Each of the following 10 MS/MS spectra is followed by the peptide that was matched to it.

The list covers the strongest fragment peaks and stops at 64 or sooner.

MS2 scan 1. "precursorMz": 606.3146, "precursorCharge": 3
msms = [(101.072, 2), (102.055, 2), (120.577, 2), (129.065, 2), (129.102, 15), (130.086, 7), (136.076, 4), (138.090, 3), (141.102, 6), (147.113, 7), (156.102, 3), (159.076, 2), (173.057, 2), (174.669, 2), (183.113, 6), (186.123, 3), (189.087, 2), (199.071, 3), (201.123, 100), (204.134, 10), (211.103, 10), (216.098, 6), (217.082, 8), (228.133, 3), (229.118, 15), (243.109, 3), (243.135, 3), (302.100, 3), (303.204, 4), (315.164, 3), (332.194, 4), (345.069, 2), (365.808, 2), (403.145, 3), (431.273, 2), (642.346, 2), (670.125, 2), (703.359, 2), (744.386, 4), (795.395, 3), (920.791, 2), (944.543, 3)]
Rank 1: DLTDADLEKLRDEVGK
Confidence: highly likely, 90%
Alternative assignments: none in contention
Precursor error: +0.3 ppm
Bonds covered: 6 of 15
Source protein: Small ribosomal subunit protein uS13 (rpsM, Q0K642)
Order taken from the database: D1-L2, D4-E8, K9-E13
Identified fragments: 102.055 (imm(E)); 129.102 (y1-H2O+); 130.086 (y1-NH3+); 147.113 (y1+); 186.123 (y2-H2O+); 189.087 (int(TD-CO)); 199.071 (int(TD-H2O)); 201.123 (a2+); 204.134 (y2+); 217.082 (int(TD)); 229.118 (b2+); 243.135 (int(LE)); 302.100 (int(DAD)); 303.204 (y3+); 403.145 (int(TDAD)); 642.346 (y11-H2O++); 744.386 (y13++); 944.543 (y8+)

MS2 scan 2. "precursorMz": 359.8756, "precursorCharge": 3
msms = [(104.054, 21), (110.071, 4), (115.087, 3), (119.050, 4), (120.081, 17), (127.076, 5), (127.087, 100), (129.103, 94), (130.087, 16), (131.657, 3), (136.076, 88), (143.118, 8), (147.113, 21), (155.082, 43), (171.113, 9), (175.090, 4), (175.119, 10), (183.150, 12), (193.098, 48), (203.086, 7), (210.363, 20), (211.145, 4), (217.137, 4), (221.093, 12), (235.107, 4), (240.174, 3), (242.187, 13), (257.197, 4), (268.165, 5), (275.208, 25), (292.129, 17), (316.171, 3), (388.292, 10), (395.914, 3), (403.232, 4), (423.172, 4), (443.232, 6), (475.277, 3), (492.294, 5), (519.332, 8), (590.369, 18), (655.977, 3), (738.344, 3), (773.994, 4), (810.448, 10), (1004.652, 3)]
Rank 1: GPLGYAMIKK
Confidence: almost certain, 99%
Alternative assignments: none in contention
Precursor error: -0.2 ppm
Bonds covered: 7 of 9
Source protein: Large ribosomal subunit protein uL13 (rplM, Q0KED9)
Order taken from the database: G1-P2, G4-Y5
Identified fragments: 104.054 (imm(M)); 127.087 (a2+); 129.103 (y1-H2O+); 130.087 (y1-NH3+); 136.076 (imm(Y)); 143.118 (int(LG-CO)); 147.113 (y1+); 155.082 (b2+); 171.113 (int(LG)); 175.090 (int(AM-CO)); 183.150 (int(PL-CO)); 193.098 (int(GY-CO)); 203.086 (int(AM)); 211.145 (int(PL)); 221.093 (int(GY)); 235.107 (int(YA)); 240.174 (a3+); 242.187 (int(IK)); 257.197 (y2-H2O+); 268.165 (b3+); 275.208 (y2+); 292.129 (int(GYA)); 316.171 (int(AMI)); 388.292 (y3+); 423.172 (int(GYAM)); 519.332 (y4+); 590.369 (y5+); 810.448 (y7+)

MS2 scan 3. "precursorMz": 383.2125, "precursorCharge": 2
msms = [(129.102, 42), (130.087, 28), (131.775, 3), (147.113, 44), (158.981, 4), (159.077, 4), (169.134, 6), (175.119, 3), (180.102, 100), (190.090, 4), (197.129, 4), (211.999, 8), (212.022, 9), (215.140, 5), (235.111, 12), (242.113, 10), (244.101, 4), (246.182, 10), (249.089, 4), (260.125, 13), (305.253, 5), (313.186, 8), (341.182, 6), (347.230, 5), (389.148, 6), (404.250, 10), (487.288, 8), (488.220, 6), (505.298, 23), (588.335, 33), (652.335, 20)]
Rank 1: IM[+15.9949]TGTVK
Confidence: almost certain, 99%
Alternative assignments: none in contention
Precursor error: +0.3 ppm
Bonds covered: 6 of 6
Source protein: Transcription termination/antitermination protein NusA (nusA, Q0K9B8)
Order taken from the database: none
Identified fragments: 129.102 (y1-H2O+); 130.087 (y1-NH3+); 147.113 (y1+); 197.129 (b2-CH4SO+); 242.113 (int(TGT-H2O)); 246.182 (y2+); 260.125 (int(TGT)); 347.230 (y3+); 404.250 (y4+); 487.288 (y5-H2O+); 505.298 (y5+); 588.335 (y6-CH4SO+); 652.335 (y6+)

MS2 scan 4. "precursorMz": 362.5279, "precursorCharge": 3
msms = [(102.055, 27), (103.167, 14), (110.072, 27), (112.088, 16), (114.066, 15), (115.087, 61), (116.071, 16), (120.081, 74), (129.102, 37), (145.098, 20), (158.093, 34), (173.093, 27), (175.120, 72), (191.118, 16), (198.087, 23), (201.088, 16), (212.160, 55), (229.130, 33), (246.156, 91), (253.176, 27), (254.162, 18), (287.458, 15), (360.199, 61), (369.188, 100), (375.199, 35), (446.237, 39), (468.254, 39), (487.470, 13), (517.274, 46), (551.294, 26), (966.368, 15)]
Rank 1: RPDVTAAEAR
Confidence: almost certain, 99%
Alternative assignments: none in contention
Precursor error: -0.6 ppm
Bonds covered: 8 of 9
Order taken from the database: R1-P2
Identified fragments: 102.055 (imm(E)); 112.088 (imm(R-NH3)); 145.098 (int(TA-CO)); 158.093 (y1-NH3+); 173.093 (int(TA)); 175.120 (y1+); 201.088 (int(AE)); 229.130 (y2-NH3+); 246.156 (y2+); 254.162 (b2+); 369.188 (b3+); 375.199 (y3+); 446.237 (y4+); 468.254 (b4+); 517.274 (y5+); 551.294 (b5-H2O+)

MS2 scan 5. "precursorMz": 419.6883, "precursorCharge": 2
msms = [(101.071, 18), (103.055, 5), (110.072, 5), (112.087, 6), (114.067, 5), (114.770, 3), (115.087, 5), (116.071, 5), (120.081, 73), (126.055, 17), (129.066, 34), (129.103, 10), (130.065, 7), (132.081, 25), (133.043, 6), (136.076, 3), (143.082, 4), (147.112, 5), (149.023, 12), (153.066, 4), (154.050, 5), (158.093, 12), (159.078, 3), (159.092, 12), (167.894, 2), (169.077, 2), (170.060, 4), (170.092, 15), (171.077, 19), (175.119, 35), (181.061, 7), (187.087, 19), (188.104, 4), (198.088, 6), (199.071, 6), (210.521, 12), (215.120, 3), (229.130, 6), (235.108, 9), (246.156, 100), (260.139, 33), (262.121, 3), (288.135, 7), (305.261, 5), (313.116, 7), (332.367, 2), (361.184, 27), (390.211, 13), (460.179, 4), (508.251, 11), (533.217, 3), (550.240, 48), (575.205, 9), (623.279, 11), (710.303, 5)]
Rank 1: QSDFDAR
Confidence: almost certain, 99%
Alternative assignments: none in contention
Precursor error: +0.4 ppm
Bonds covered: 5 of 6
Source protein: Membrane protein involved in colicin uptake (H16_A1430, Q0KBQ6)
Order taken from the database: Q1-S2
Identified fragments: 101.071 (a1+); 112.087 (imm(R-NH3)); 120.081 (imm(F)); 158.093 (y1-NH3+); 175.119 (y1+); 188.104 (a2+); 198.088 (b2-H2O+); 199.071 (b2-NH3+); 229.130 (y2-NH3+); 246.156 (y2+); 313.116 (b3-H2O+); 361.184 (y3+); 460.179 (b4-H2O+); 508.251 (y4+); 575.205 (b5-H2O+); 623.279 (y5+)

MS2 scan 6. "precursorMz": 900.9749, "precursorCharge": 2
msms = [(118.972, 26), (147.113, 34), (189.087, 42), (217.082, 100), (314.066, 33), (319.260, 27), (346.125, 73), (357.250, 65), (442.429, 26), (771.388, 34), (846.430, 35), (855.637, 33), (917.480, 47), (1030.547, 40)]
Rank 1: SEELAQLIAGEVGM[+15.9949]PIK
Confidence: highly likely, 90%
Alternative assignments: none in contention
Precursor error: +0.7 ppm
Bonds covered: 6 of 16
Source protein: Aldehyde dehydrogenase family protein (H16_A1919, Q0KAF1)
Order taken from the database: S1-E2, L4-L7, A9-M14, P15-I16
Identified fragments: 147.113 (y1+); 189.087 (a2+); 217.082 (b2+); 346.125 (b3+); 357.250 (y3+); 771.388 (b7+); 917.480 (y9+)

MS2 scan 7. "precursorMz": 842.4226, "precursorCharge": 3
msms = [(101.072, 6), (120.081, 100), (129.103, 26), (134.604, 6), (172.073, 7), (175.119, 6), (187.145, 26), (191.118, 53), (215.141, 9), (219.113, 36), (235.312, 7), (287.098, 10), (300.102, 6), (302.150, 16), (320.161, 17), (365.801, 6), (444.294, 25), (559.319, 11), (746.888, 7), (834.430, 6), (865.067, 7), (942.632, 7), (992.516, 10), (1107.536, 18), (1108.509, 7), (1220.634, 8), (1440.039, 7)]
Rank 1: AFTLDGNIDTEKIDASFQDGVLR
Confidence: highly likely, 90%
Alternative assignments: none in contention
Precursor error: +0.6 ppm
Bonds covered: 8 of 22
Source protein: Hsp20/alpha crystallin family protein (ibpA3, Q0KA57)
Order taken from the database: A1-F2, L4-K12, A15-Q18, G20-L22
Identified fragments: 101.072 (imm(Q)); 120.081 (imm(F)); 172.073 (int(GN)); 175.119 (y1+); 187.145 (int(TL-CO)); 191.118 (a2+); 215.141 (int(TL)); 219.113 (b2+); 287.098 (int(DGN)); 302.150 (b3-H2O+); 320.161 (b3+); 444.294 (y4+); 559.319 (y5+); 992.516 (y9+); 1107.536 (y10+); 1220.634 (y11+)

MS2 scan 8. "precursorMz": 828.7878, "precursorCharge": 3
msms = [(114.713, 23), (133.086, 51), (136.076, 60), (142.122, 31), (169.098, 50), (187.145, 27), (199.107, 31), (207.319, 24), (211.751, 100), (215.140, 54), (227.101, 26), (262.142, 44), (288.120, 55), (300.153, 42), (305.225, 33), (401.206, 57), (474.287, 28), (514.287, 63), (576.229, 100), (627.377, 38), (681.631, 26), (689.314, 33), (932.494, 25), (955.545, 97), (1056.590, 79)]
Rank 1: ITGEILPAYEDILTPEALALVDK
Confidence: highly likely, 90%
Alternative assignments: none in contention
Precursor error: +0.2 ppm
Bonds covered: 8 of 22
Source protein: Malate synthase (aceB, Q0K9K7)
Order taken from the database: I1-T2, G3-E4, P7-L13, P15-A19, L20-V21, D22-K23
Identified fragments: 136.076 (imm(Y)); 169.098 (int(PA)); 187.145 (a2+); 199.107 (int(TP)); 215.140 (b2+); 227.101 (int(PE)); 262.142 (y2+); 288.120 (int(TGE)); 401.206 (b4+); 474.287 (y4+); 514.287 (b5+); 576.229 (int(PAYED)); 627.377 (b6+); 689.314 (int(PAYEDI)); 955.545 (y9+); 1056.590 (y10+)

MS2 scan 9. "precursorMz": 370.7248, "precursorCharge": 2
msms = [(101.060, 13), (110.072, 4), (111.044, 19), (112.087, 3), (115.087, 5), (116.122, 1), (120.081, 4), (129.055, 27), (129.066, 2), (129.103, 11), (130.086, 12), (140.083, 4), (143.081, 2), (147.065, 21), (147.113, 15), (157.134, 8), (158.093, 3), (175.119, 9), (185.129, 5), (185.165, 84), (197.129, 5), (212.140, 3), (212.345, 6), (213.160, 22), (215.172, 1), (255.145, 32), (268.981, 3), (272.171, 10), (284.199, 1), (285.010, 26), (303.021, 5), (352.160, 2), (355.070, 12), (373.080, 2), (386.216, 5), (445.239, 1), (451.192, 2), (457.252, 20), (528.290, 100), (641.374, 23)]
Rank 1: VLAANPR
Confidence: almost certain, 99%
Alternative assignments: none in contention
Precursor error: +1.3 ppm
Bonds covered: 6 of 6
Source protein: TPR repeat (H16_A1220, Q0KCB0)
Order taken from the database: none
Identified fragments: 112.087 (imm(R-NH3)); 115.087 (int(AA-CO)); 143.081 (int(AA)); 157.134 (int(LA-CO)); 158.093 (y1-NH3+); 175.119 (y1+); 185.129 (int(LA)); 185.165 (a2+); 213.160 (b2+); 255.145 (y2-NH3+); 272.171 (y2+); 284.199 (b3+); 386.216 (y3+); 457.252 (y4+); 528.290 (y5+); 641.374 (y6+)

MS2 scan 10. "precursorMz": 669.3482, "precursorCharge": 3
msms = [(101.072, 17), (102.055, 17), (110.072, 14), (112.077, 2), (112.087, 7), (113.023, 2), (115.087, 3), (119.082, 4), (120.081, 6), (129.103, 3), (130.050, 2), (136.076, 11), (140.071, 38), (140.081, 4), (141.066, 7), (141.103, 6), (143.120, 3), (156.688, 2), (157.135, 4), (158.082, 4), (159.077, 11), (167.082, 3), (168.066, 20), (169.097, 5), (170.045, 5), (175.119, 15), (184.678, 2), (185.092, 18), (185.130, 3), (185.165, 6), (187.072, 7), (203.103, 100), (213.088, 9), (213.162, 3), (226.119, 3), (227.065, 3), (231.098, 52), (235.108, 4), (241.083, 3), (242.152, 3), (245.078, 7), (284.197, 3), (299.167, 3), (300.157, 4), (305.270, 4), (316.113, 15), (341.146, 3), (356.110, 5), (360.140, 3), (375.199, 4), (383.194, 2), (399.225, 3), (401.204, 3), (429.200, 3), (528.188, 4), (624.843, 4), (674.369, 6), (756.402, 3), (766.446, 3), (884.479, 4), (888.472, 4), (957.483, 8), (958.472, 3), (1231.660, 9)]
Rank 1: TEEDALVAYLQGLGTNRR
Confidence: highly likely, 90%
Alternative assignments: none in contention
Precursor error: -0.0 ppm
Bonds covered: 5 of 17
Source protein: Cbb3-type cytochrome oxidase, monoheme subunit II (ccoO, Q0K9A7)
Order taken from the database: T1-E2, A5-V7, A8-R17
Identified fragments: 101.072 (imm(Q)); 102.055 (imm(E)); 112.087 (imm(R-NH3)); 136.076 (imm(Y)); 141.066 (int(GT-H2O)); 157.135 (int(AL-CO)); 159.077 (int(GT)); 175.119 (y1+); 185.130 (int(AL)); 185.165 (int(LV-CO)); 187.072 (int(DA)); 203.103 (a2+); 213.088 (b2-H2O+); 213.162 (int(LV)); 227.065 (int(ED-H2O)); 231.098 (b2+); 235.108 (int(AY)); 242.152 (int(LQ)); 245.078 (int(ED)); 284.197 (int(ALV)); 300.157 (int(DAL)); 316.113 (int(EDA)); 360.140 (b3+); 399.225 (int(DALV)); 429.200 (int(EDAL)); 528.188 (b5-H2O+); 624.843 (y11++); 766.446 (y14++); 884.479 (y8-NH3+); 888.472 (y16++); 1231.660 (y11-NH3+)

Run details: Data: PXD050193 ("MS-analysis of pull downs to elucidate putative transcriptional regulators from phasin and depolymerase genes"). The sample analysed here came from Cupriavidus necator H16. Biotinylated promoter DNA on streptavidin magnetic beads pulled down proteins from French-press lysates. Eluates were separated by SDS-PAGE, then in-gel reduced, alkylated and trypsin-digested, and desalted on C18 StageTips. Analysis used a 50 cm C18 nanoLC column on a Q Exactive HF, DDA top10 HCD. Digested with trypsin. The instrument in this experiment was Q Exactive HF. Peaks come from MaxQuant's processed lists, in which most multiply charged fragments are given as 1+.